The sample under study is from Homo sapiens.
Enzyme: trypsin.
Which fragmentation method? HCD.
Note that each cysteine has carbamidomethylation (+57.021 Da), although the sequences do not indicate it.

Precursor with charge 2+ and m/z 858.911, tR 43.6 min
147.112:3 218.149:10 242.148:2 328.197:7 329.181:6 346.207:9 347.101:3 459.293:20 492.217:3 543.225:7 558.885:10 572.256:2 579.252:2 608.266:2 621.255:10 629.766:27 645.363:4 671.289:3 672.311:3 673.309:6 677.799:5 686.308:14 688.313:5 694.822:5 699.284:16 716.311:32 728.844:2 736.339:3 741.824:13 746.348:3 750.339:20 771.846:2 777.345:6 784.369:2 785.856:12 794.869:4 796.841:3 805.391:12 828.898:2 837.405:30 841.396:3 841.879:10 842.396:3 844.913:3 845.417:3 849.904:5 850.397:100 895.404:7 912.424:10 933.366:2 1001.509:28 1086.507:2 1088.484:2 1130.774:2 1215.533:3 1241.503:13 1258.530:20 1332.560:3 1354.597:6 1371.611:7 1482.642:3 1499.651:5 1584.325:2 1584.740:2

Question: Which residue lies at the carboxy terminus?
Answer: K = lysine.

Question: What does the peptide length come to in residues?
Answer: The peptide is 14 residues long.

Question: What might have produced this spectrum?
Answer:
  (carb)-RYESHPVCADLQAK | very high

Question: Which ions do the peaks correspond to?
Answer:
mz,ion
147.112,y1+
218.149,y2+
242.148,internal LQ
328.197,y3-H2O+
329.181,y3-NH3+
346.207,y3+
347.101,internal CAD
459.293,y4+
492.217,b3+
543.225,internal PVCAD
572.256,b9++
579.252,b4+
621.255,b10-NH3++
629.766,b10++
645.363,y6+
677.799,b11-NH3++
686.308,b11++
688.313,a5+
699.284,b5-NH3+
716.311,b5+
741.824,b12-NH3++
750.339,b12++
777.345,b13-NH3++
785.856,b13++
805.391,y7+
849.904,precursor-H2O++
850.397,precursor-NH3++
895.404,b7-NH3+
912.424,b7+
1001.509,y9+
1241.503,b10-NH3+
1258.530,b10+
1354.597,b11-NH3+
1371.611,b11+
1482.642,b12-NH3+